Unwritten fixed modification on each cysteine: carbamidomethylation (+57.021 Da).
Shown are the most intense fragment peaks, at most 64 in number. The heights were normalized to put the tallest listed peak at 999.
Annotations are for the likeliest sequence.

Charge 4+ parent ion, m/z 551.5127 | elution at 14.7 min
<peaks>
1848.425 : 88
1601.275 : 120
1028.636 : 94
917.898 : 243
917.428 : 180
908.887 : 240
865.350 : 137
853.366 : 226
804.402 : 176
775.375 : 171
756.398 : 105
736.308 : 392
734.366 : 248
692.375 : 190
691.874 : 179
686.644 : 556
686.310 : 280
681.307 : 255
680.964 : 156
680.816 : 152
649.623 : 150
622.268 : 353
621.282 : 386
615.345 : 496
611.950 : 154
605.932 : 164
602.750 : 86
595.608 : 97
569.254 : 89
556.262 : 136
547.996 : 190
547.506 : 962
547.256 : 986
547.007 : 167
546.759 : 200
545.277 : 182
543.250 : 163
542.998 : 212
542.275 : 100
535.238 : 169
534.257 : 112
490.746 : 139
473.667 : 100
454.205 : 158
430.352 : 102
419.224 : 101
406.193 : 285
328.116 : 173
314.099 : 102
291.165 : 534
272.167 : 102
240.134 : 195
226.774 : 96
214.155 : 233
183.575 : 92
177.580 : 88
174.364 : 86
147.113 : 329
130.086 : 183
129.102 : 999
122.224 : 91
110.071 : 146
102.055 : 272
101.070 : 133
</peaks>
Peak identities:
- 129.10: y1-H2O
- 547.26: prec-NH3^4
- 547.51: prec-NH3^4 isotope
- 686.64: b18^3 isotope
- 291.17: y3
- 736.31: y7
- 622.27: y6
- 147.11: y1
- 406.19: y4
- 686.31: b18^3
- 102.06: E immonium
- 734.37: b12^2
- 908.89: y16-NH3^2
- 853.37: y15^2
- 546.76: y10^2
- 240.13: b2-NH3
- 130.09: y1-NH3
- 535.24: y5
- 547.01: prec-H2O^4
- 454.21: y12^3
- 680.82: y12^2
- 649.62: y17^3
- 110.07: H immonium
- 490.75: b8^2
- 865.35: y8
- 556.26: b9^2
- 101.07: Q immonium
- 569.25: y15^3
Top hit: KQIQESEHMKVENSEN[Deamidated]GSK, secure
Modifications: deamidation on N16
Monoisotopic mass: 2202.0223 Da
Precursor error: -0.3 ppm
Source protein: Myosin light chain kinase, smooth muscle (MYLK, Q15746)
Position in protein: 1276-1294
Organism: Homo sapiens
Order taken from the database: K1-Q2, I3-Q4, E5-E7, K10-V11, G17-S18

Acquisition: In terms of species, the sample is from Homo sapiens. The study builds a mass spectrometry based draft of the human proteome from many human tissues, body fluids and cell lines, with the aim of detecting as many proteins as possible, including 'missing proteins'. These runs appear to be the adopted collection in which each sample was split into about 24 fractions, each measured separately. enzyme=trypsin. Frag. method: HCD.